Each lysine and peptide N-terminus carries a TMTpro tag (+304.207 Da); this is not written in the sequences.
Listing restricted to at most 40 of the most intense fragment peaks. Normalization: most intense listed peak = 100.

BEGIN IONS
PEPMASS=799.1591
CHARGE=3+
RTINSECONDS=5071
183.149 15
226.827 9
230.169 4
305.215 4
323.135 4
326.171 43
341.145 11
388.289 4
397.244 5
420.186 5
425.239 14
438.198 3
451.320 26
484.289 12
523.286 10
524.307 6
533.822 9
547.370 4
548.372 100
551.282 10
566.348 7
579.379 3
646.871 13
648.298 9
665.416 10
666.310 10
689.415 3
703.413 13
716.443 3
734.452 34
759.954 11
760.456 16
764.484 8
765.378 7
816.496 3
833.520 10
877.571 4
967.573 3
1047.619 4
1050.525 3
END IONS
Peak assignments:
305.22  cleaved tag
326.17  int. VPE
451.32  y1+
484.29  b3++
533.82  b4++
566.35  y2+
646.87  b6++
665.42  y3+
703.41  b7++
759.95  b8++
760.46  b8++ 13C
764.48  y4+
816.50  b9++
877.57  y5+
967.57  b3+
Ranked matches:
  KDDVPEILIVVDK - 99%
Elemental formula: C91[13C]21H190N18[15N]6O31; From protein: Type I restriction enzyme endonuclease subunit (hsdR, Q6MH63); Location: 668-680; Protein's organism: Bdellovibrio bacteriovorus; Measured neutral mass: 2394.455 Da; Order not shown by the fragments: K1-D3, P5-E6

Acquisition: Sample source (organism): Bdellovibrio bacteriovorus HD100. The study measures the proteome of the predatory bacterium Bdellovibrio bacteriovorus HD100 across its whole predatory life cycle on Escherichia coli K-12 MG1655 prey, sampling from 15 min to 7 h after mixing, plus attack-phase predator and prey-only controls. Each biological replicate (five in total) was TMTpro 18-plex labelled with a pooled reference, then fractionated at high pH before LC-MS/MS. Peptides were generated by digestion with trypsin. Instrument = Orbitrap Fusion Lumos.